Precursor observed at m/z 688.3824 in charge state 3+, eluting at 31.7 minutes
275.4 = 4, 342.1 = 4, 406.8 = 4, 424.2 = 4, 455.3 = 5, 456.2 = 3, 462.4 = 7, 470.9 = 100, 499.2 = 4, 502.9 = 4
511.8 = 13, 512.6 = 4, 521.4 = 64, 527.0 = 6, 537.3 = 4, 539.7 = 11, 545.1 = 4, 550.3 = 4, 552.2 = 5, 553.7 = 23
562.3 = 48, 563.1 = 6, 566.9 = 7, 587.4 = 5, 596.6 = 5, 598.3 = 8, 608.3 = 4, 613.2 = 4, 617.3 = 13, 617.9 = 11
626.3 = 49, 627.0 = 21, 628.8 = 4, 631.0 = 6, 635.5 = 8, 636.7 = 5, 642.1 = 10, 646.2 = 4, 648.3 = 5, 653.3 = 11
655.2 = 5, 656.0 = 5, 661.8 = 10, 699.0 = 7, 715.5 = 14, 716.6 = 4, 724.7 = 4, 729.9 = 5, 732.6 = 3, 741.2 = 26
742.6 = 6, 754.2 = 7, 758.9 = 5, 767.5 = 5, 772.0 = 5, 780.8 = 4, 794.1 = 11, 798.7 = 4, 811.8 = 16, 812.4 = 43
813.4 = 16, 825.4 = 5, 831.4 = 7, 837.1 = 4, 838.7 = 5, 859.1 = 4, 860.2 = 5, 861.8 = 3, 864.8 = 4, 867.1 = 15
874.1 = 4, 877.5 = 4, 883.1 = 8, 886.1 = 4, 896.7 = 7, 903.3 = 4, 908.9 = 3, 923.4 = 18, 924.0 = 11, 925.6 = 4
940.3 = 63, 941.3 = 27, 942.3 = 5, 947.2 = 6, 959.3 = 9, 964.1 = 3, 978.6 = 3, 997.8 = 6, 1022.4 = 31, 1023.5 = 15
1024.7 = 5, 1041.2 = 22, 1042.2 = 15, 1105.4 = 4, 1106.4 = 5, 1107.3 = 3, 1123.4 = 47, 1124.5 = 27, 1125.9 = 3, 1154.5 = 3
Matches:
* (+57.02)-LKEQGQAPITPQQGQALAK | 0.80
Assigned peaks: 470.9 -> y_9++, 521.4 -> y_10++, 940.3 -> y_9, 626.3 -> y_12++, 562.3 -> b_10++, 1123.4 -> b_10, 812.4 -> b_7, 1022.4 -> b_9, 1124.5 -> b_10 13C, 941.3 -> y_9 13C, 741.2 -> b_6, 553.7 -> b_10-NH3++ or b_10-H2O++, 1041.2 -> y_10, 813.4 -> b_7 13C, 1023.5 -> b_9 13C, 1042.2 -> y_10 13C, 867.1 -> b_16++, 715.5 -> y_7, 511.8 -> b_9++, 617.3 -> y_12-H2O++, 924.0 -> b_17++, 661.8 -> y_13++, 959.3 -> b_18++, 883.1 -> y_17++, 613.2 -> b_5, 716.6 -> y_7 13C, 1154.5 -> y_11

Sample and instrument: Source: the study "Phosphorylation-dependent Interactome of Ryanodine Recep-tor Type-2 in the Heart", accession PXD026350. The sample material stems from Mus musculus. The study maps proteins that bind the cardiac ryanodine receptor RyR2 in mouse ventricles and asks how phosphorylation at serine 2814 changes these interactions. Wild-type ventricular lysates were pulled down with anti-RyR2 antibody, IgG isotype control or beads only. Parallel anti-RyR2 pull-downs were done from wild-type, S2814A (non-phosphorylatable) and S2814D (phosphomimetic) knock-in mice. Sample details: material: heart ventricle lysate. Cleaved with trypsin. MS instrument: LTQ Orbitrap Discovery | fragmentation: CID. Low-resolution MS/MS; allow 0.5 m/z on fragment masses.